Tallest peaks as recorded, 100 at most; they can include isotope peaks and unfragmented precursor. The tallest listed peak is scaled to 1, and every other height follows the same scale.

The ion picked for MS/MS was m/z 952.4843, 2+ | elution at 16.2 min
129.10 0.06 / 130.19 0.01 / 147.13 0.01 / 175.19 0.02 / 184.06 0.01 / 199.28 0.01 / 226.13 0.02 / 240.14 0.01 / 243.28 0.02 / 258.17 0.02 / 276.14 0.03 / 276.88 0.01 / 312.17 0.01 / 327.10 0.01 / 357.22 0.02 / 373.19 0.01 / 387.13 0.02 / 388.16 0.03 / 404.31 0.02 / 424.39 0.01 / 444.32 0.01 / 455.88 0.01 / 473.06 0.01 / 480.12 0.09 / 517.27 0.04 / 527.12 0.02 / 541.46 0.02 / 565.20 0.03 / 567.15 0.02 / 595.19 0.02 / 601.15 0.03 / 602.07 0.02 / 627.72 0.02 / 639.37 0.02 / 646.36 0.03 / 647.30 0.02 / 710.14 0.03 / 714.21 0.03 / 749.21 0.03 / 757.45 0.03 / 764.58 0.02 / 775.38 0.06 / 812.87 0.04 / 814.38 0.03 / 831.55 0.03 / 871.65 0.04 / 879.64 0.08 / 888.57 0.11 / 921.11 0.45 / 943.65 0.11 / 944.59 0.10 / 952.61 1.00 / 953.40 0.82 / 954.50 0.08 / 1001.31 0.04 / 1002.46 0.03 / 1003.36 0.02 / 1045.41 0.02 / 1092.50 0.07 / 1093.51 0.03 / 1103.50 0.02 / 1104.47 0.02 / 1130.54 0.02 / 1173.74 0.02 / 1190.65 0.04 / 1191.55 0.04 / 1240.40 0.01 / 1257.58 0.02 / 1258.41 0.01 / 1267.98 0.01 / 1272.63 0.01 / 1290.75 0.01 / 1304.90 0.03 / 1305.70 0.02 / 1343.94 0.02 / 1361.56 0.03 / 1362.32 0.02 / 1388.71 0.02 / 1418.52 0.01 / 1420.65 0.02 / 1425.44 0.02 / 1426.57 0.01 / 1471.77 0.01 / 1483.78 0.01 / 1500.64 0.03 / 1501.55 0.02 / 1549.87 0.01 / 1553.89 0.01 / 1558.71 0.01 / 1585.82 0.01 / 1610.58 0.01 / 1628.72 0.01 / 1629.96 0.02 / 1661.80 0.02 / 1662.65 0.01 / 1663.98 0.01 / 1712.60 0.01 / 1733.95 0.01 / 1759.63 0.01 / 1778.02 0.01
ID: KNNEDLSTVKEELQEK, almost certain
PTMs: none; Chemical formula: C79H134N22O32; Error: +0.3 ppm; Intensity explained: 18%; Backbone bonds with an ion: 13 of 15; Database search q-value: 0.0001
Assigned peaks:
y1-18	129.10
y1	147.13
b2-17	226.13
b2	243.28
y2-18	258.17
y2	276.14
b3	357.22
y3-17	387.13
y3	404.31
y4	517.27
b5	601.15
y5	646.36
b6	714.21
y6-18	757.45
y6	775.38
y14^2+	831.55
y15^2+	888.57
precursor-18^2+	943.65
b9	1001.31
y9	1103.50
y10	1190.65
b13-17	1483.78
b13	1500.64
b13 iso1	1501.55
b14	1628.72
y14	1661.80
y14 iso1	1662.65

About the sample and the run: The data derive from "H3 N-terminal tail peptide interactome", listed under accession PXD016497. Sample from Xenopus laevis. Experimental condition: material: egg extract; extract: biotinylated H3.3 N-terminal tail peptide pull-down, streptavidin beads. Enzyme used for proteolysis: trypsin. Data were collected with HCD fragmentation on Orbitrap Fusion. Low-resolution MS/MS; allow 0.5 m/z on fragment masses.